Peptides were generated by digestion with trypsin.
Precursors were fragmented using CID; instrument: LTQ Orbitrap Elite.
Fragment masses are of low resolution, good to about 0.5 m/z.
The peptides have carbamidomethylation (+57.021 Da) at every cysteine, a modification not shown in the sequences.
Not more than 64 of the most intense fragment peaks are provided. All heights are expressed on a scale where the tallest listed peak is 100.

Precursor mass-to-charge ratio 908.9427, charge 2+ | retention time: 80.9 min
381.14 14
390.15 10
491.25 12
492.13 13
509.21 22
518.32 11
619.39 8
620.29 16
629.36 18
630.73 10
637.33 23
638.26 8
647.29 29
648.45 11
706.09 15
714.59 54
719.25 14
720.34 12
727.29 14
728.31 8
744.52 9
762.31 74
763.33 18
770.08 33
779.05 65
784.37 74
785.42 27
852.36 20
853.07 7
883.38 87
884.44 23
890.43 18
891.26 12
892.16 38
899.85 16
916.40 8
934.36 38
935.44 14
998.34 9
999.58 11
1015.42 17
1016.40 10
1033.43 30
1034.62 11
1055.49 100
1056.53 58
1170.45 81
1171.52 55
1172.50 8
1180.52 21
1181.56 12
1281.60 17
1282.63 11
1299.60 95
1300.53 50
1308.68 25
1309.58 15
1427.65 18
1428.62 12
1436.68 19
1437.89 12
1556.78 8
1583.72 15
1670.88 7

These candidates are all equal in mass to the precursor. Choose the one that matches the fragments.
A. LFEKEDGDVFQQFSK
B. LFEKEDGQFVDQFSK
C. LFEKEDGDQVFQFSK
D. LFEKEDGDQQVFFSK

Pick A, LFEKEDGDVFQQFSK.

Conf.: very high
Peaks accounted for: 381.14 y3, 509.21 y4, 637.33 y5, 784.37 y6, 883.38 y7, 998.34 y8, 1055.49 y9, 1170.45 y10, 1299.60 y11, 1427.65 y12, 714.59 y12^2+, 1556.78 y13, 779.05 y13^2+, 852.36 y14^2+, 390.15 b3, 518.32 b4, 647.29 b5, 762.31 b6, 934.36 b8, 1033.43 b9, 1180.52 b10, 1308.68 b11, 1436.68 b12, 1583.72 b13, 1670.88 b14, 491.25 y4-H2O, 492.13 y4-NH3, 620.29 y5-NH3, 629.36 b5-H2O, 916.40 b8-H2O, 1015.42 b9-H2O, 899.85 parent-H2O^2+, 638.26 y5 M+1, 648.45 b5 M+1, 763.33 b6 M+1, 785.42 y6 M+1, 884.44 y7 M+1, 935.44 b8 M+1, 1034.62 b9 M+1, 1056.53 y9 M+1, 1171.52 y10 M+1, 1181.56 b10 M+1, 1300.53 y11 M+1, 1309.58 b11 M+1, 1428.62 y12 M+1